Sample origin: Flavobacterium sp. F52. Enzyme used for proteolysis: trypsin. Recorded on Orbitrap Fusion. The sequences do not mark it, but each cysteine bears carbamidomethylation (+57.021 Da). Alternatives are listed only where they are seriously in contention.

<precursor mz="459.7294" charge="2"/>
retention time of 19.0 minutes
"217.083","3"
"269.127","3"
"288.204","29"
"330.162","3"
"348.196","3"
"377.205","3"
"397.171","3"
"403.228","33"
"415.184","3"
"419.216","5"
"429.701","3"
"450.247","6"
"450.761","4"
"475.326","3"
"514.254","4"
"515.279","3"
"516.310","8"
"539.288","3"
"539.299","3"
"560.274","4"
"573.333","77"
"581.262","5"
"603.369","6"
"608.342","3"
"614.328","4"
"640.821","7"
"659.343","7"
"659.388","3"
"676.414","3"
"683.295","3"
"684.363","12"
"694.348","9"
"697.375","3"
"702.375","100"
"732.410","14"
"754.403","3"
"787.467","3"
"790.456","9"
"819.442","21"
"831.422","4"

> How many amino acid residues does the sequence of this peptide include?
Residue count: 8.

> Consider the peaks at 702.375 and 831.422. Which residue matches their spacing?
The gap comes to 129.047. The residue that fits is glutamate (E), residue mass 129.043.

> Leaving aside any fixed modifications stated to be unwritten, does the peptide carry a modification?
No, none.

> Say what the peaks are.
217.083: b2, 288.204: y2, 403.228: y3, 415.184: internal EGID, 516.310: y4, 573.333: y5, 684.363: y6-H2O, 702.375: y6, 831.422: y7

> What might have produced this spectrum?
SEEGIDLR
Estimated probability: 99%

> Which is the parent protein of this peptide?
Chaperone protein DnaK (dnaK, A0AAC9CWC2, Flavobacterium anhuiense), residues 240 to 247.

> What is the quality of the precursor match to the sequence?
The error is -1.3 ppm, given a calculated m/z of 459.7300.

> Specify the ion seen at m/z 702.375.
m/z: 702.375 | Ion: y6 | Description: the last 6 residues (EGIDLR), charge 1+